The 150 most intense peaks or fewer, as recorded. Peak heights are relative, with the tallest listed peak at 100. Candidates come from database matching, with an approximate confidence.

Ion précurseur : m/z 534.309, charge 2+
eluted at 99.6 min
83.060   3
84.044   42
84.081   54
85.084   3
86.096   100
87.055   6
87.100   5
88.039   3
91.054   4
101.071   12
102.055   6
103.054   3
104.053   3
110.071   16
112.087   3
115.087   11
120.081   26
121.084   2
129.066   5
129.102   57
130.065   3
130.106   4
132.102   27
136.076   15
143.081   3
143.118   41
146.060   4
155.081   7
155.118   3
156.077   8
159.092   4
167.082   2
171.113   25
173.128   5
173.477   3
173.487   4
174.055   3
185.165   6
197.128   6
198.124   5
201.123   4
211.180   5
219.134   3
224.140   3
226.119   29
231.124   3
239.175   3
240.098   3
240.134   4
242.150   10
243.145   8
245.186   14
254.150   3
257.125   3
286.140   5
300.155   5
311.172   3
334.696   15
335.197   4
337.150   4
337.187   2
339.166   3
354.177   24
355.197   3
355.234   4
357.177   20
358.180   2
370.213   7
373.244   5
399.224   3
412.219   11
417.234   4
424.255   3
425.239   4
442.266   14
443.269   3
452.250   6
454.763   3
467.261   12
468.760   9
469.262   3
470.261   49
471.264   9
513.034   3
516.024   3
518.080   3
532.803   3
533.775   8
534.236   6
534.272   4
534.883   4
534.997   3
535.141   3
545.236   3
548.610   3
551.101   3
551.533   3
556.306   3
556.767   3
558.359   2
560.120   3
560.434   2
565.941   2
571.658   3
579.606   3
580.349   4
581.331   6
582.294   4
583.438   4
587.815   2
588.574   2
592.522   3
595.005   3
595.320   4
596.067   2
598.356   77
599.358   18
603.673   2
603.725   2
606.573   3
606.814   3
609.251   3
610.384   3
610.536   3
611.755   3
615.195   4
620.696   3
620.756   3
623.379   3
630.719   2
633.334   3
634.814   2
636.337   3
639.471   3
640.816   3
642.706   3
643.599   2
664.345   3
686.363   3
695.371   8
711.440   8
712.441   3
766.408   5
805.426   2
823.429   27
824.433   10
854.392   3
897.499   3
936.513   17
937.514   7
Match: GLADLPQQLL
Confidence in the match: confident
Formula: C48H82N12O15; Share of listed intensity explained: 54%; Bond coverage: 7 of 9; Measured neutral mass: 1066.603 Da; Order not fixed by the main ion series: G1-L2, P6-Q7
Ion assignments:
- imm. Q-17, 84.044
- imm. L/I, 86.096
- imm. L/I+i, 87.100
- imm. D, 88.039
- imm. Q, 101.071
- y(1), 132.102
- a(2), 143.118
- b(2), 171.113
- internal PQ-28, 198.124
- b(3)-18, 224.140
- internal PQ, 226.119
- b(3), 242.150
- y(2), 245.186
- internal QQ, 257.125
- internal LAD, 300.155
- b(4)-18, 339.166
- internal PQQ, 354.177
- y(3)-18, 355.234
- b(4), 357.177
- b(4)+i, 358.180
- y(3), 373.244
- a(5), 442.266
- a(5)+i, 443.269
- b(5)-18, 452.250
- internal LPQQ, 467.261
- b(5), 470.261
- b(5)+i, 471.264
- y(5)-17, 581.331
- y(5), 598.356
- y(5)+i, 599.358
- b(7), 695.371
- y(6), 711.440
- y(6)+i, 712.441
- b(8)-18, 805.426
- b(8), 823.429
- b(8)+i, 824.433
- y(8), 897.499
- b(9), 936.513
- b(9)+i, 937.514

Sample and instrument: The sample is from Homo sapiens. Recorded for this sample: run type: fraction series; strain: SK-N-MC expressing HLA-A*02:01; material: cells; health: Ewing sarcoma; treatment: interferon gamma; dose: 100 IU/mL; time: 24 h; extract: HLA class I peptides (bb7.2 immunoprecipitation); fraction: 10. Measurement was carried out with no protease digestion. Instrument: Orbitrap Fusion, HCD.